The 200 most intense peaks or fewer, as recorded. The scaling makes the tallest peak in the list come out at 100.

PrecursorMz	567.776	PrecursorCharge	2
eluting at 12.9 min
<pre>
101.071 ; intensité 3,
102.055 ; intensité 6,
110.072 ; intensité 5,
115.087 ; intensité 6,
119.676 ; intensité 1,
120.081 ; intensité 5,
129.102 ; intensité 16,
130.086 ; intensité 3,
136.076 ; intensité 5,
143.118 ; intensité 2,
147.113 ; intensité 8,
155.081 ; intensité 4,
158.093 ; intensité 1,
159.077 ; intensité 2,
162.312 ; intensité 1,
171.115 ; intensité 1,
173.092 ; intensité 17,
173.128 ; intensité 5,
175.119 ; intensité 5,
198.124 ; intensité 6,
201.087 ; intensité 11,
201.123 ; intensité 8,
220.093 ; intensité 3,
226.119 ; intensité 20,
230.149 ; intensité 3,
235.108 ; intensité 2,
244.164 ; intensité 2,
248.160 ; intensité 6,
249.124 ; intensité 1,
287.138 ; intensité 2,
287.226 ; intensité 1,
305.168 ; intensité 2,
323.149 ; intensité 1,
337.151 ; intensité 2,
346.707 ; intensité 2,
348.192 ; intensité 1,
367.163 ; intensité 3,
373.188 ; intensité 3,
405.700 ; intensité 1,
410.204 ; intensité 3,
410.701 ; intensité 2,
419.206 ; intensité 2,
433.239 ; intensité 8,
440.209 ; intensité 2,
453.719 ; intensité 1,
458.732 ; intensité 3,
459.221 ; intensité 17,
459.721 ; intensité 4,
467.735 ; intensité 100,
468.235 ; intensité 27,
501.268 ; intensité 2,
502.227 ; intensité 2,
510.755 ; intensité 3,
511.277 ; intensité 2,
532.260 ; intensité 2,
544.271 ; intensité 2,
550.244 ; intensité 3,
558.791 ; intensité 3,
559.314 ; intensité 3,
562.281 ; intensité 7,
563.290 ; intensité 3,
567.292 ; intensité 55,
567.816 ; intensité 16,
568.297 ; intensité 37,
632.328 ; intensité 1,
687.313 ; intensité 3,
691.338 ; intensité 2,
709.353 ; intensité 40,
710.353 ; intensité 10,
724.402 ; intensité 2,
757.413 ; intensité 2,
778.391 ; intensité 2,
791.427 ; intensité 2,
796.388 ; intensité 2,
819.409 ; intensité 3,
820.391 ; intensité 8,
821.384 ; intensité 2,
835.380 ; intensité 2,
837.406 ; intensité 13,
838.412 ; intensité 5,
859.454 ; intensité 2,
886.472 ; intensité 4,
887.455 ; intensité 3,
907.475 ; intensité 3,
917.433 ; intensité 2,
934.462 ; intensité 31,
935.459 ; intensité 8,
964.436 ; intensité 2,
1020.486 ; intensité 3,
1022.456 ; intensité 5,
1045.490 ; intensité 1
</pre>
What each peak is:
| m/z | ion |
|---|---|
| 101.071 | Imm-Q |
| 102.055 | Imm-E |
| 120.081 | Imm-F |
| 129.102 | y1-H2O |
| 130.086 | y1-NH3 |
| 147.113 | y1 |
| 173.092 | a2 |
| 198.124 | int(PQ-CO) |
| 201.087 | b2 |
| 226.119 | int(PQ) |
| 230.149 | y2-H2O |
| 248.160 | y2 |
| 373.188 | int(PQF) |
| 410.204 | y7-H2O(2+) |
| 419.206 | y7(2+) |
| 433.239 | y4 |
| 458.732 | y8-H2O(2+) |
| 459.221 | y8-NH3(2+) |
| 459.721 | y8-NH3(2+) isotope |
| 467.735 | y8(2+) |
| 468.235 | y8(2+) isotope |
| 502.227 | int(EPQF) |
| 532.260 | y9(2+) |
| 544.271 | y5-H2O |
| 562.281 | y5 |
| 563.290 | y5 isotope |
| 687.313 | int(PQFEGQ) |
| 691.338 | y6-H2O |
| 709.353 | y6 |
| 710.353 | y6 isotope |
| 819.409 | y7-H2O |
| 820.391 | y7-NH3 |
| 837.406 | y7 |
| 838.412 | y7 isotope |
| 917.433 | y8-NH3 |
| 934.462 | y8 |
| 935.459 | y8 isotope |
| 1045.490 | y9-H2O |
First choice: AEPQFEGQTK (0.99)
Formula: C49H75N13O18
Calculated monoisotopic mass: 1133.5353 Da
Explained intensity: 64%
Bond coverage: 8 of 9
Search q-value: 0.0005
Organism: Cellulophaga lytica
Neutral mass: 1133.537 Da

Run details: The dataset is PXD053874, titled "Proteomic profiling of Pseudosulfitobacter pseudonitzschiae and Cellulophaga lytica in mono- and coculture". Species listed for the study: Cellulophaga lytica and Pseudosulfitobacter pseudonitzschiae. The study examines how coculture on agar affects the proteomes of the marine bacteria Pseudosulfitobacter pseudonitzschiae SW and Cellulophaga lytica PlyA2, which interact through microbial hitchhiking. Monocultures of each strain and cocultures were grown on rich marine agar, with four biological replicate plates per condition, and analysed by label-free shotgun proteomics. Recorded for this sample: material: cells from agar colonies; medium: RMAR agar (1.2% agar). Cleavage enzyme: trypsin. The fragmentation method was HCD, and the measurements were made on Orbitrap Exploris 480.